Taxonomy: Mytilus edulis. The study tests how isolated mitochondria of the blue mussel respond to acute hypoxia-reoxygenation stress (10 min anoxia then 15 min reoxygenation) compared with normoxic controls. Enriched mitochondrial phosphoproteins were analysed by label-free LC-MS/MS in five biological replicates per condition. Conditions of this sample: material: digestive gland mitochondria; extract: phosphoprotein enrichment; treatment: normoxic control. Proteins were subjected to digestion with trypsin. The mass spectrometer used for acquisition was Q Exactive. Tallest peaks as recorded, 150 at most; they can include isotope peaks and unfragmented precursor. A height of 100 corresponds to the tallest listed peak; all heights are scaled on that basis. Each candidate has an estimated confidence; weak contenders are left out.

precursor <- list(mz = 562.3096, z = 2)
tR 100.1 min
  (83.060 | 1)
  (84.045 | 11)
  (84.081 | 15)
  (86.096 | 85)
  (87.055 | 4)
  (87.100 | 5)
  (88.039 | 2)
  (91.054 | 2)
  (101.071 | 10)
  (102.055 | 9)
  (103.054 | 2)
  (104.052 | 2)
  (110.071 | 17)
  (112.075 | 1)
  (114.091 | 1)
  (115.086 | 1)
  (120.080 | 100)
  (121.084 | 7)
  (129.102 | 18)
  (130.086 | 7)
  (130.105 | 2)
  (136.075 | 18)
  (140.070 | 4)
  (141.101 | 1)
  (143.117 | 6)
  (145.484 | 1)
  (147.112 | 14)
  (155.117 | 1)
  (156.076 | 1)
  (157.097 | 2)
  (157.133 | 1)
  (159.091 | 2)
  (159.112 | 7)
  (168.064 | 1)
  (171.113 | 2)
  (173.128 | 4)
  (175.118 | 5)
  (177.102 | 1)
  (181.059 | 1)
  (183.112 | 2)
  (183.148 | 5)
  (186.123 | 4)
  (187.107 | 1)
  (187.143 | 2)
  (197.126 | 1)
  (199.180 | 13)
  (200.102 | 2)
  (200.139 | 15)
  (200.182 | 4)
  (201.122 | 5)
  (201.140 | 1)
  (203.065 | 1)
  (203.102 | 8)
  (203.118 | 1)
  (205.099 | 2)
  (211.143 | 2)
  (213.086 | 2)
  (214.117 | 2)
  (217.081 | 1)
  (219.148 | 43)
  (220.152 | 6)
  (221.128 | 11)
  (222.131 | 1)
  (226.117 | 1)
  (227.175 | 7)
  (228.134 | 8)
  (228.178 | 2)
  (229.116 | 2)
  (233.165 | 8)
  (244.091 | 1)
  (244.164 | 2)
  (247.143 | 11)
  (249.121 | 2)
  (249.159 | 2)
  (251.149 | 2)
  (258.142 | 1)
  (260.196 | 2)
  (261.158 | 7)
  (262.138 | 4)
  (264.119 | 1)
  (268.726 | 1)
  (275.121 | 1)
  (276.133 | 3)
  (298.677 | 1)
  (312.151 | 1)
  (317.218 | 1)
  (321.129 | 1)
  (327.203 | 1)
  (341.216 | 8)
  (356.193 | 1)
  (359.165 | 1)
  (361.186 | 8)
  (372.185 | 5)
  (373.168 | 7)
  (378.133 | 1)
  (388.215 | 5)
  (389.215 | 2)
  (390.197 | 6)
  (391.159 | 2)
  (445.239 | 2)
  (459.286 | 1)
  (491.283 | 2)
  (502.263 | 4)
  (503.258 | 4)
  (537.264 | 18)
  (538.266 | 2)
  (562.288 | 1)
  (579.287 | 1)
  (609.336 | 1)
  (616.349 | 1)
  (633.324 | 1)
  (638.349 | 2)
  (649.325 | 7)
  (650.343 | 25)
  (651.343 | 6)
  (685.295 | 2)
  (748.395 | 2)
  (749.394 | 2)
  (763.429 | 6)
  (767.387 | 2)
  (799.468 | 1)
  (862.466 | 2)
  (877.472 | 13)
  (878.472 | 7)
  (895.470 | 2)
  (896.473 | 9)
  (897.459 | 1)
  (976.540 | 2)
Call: FVNILFQDK
How sure: confident, 99%
Calculated mass: 1122.6073 Da
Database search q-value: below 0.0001
Neutral mass: 1122.605 Da
Residues the ladder does not order: none
Fragment ions: 120.080 imm F, 86.096 imm L/I, 219.148 a2, 650.343 y5, 537.264 y4, 129.102 y1-H2O, 200.139 internal NI-CO, 84.081 imm K-NH3, 147.112 y1, 877.472 y7, 199.180 internal IL-CO, 247.143 b2, 84.045 imm Q-NH3, 101.071 imm Q, 233.165 internal LF-CO, 361.186 b3, 341.216 internal NIL, 228.134 internal NI, 261.158 internal LF, 227.175 internal IL, 373.168 y3-NH3, 130.086 y1-NH3, 121.084 imm F iso1, 878.472 y7 iso1, 220.152 a2 iso1, 651.343 y5 iso1, 390.197 y3, 763.429 y6, 87.100 imm L/I iso1, 372.185 y3-H2O, 262.138 y2, 186.123 internal VN-CO, 200.182 internal IL-CO iso1, 87.055 imm N, 276.133 internal FQ, 538.266 y4 iso1, 976.540 y8, 391.159 internal FQD, 214.117 internal VN, 130.105 y1-H2O iso1, 88.039 imm D, 389.215 internal LFQ, 228.178 internal IL iso1, 201.140 internal NI-CO iso1, 244.091 internal QD, 327.203 internal VNI, 633.324 y5-NH3